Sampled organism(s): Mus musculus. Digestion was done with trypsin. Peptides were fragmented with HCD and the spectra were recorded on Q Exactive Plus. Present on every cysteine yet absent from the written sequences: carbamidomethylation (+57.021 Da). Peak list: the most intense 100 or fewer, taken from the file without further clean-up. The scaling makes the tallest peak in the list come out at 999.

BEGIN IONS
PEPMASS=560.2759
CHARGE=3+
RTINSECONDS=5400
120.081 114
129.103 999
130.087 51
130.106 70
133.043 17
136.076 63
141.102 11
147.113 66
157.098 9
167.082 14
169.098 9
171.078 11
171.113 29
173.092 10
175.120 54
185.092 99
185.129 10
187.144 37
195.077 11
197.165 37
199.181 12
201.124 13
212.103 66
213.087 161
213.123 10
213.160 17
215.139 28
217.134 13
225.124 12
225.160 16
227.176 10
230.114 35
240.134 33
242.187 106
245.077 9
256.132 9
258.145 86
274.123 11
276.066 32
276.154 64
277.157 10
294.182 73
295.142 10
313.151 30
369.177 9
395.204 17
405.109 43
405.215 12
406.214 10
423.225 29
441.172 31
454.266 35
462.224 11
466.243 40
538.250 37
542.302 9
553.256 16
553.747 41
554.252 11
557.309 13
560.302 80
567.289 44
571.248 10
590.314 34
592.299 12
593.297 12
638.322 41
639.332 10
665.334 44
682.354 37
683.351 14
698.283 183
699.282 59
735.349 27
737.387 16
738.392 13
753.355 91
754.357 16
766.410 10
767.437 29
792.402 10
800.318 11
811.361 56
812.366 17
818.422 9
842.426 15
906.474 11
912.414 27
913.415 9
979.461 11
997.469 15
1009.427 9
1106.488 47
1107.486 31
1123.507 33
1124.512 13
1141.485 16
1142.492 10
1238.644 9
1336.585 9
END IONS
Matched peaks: 175.12 y1 +R, 395.20 y3 +GY, 466.24 y4 +A, 567.29 y5 +T, 638.32 y6 +A, 753.36 y7 +D, 997.47 y9 +PF, 242.19 b2 +KI, 454.27 b4 +PD, 682.35 b6 +NN, 735.35 y7-H2O, 979.46 y9-H2O, 225.16 b2-NH3, 212.10 int. TAG-H2O, 230.11 int. TAG, 441.17 int. PDNN, 120.08 imm. F, 136.08 imm. Y, 683.35 b6+i, 754.36 y7+i
First choice: KIPDNNPFDATAGYR [99%]
Modified residues: none; Molecular formula: C74H111N21O24; Calculated monoisotopic mass: 1677.8111 Da; Mass error: -3.1 ppm; Explained intensity: 21%; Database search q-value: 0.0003; Measured neutral mass: 1677.806 Da; Order not fixed by the main ion series: K1-I2, P3-D4, P7-F8, G13-Y14